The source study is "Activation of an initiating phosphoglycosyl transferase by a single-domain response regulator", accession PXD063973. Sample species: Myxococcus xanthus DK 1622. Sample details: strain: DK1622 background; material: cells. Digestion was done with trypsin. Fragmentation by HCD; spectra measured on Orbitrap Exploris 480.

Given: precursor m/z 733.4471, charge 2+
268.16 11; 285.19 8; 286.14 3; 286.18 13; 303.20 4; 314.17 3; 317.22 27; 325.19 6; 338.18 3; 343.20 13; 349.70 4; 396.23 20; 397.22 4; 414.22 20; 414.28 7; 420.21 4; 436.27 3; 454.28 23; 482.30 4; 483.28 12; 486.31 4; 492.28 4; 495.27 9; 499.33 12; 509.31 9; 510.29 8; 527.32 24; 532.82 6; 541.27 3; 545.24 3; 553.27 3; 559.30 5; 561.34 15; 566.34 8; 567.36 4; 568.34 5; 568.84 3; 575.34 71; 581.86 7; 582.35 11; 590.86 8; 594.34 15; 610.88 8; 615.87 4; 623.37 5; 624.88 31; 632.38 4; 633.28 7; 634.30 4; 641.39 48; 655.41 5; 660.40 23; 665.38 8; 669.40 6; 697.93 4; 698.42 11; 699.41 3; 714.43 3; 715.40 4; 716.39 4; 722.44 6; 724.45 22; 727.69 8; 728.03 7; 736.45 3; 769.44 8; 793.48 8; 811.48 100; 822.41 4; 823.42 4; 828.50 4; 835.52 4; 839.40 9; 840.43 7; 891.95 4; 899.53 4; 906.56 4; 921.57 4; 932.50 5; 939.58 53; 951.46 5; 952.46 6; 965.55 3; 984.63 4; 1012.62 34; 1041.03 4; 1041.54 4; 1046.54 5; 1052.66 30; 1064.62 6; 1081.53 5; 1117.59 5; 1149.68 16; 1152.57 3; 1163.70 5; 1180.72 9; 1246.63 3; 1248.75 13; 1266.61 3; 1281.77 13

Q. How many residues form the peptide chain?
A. 13 amino acid residues.

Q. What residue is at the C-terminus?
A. The residue is lysine (K).

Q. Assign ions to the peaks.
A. y3+ +VAK at 317.22; y4+ +H at 454.28; y5+ +I at 567.36; y6+ +F at 714.43; y7+ +P at 811.48; y8+ +K at 939.58; y9+ +L at 1052.66; y10+ +Q at 1180.72; y10++ at 590.86; y11+ +T at 1281.77; y11++ at 641.39; y12++ +L at 697.93; b3+ +ALT at 286.18; b5+ +QL at 527.32; b6+ +K at 655.41; b8+ +PF at 899.53; b9+ +I at 1012.62; b10+ +H at 1149.68; b10++ at 575.34; b11+ +V at 1248.75; b11++ at 624.88; b12++ +A at 660.40; y4-H2O+ at 436.27; y10-NH3+ at 1163.70; y10-NH3++ at 582.35; y11-H2O++ at 632.38; b3-H2O+ at 268.16; b4-H2O+ at 396.23; b5-H2O+ at 509.31; b5-NH3+ at 510.29; b11-H2O++ at 615.87; a5+ at 499.33; a9+ at 984.63; p-H2O++ at 724.45; int(LTQ-H2O) at 325.19; int(LTQ) at 343.20; int(LKPF) at 486.31; int(PFIH) at 495.27; int(PFIHV) at 594.34; int(PFIHVA) at 665.38

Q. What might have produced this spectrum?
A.
1) ALTQLKPFIHVAK (very high, 99%)
Likely interfering peptide: LSSQHSQALEANYAHFPGLK/3 at m/z 733.37, with b5+ at 553.27; y5+ at 561.34; b8+ at 839.40; y8+ at 932.50; y9+ at 1046.54; b10+ at 1081.53; y11+ at 1246.63; b12+ at 1266.61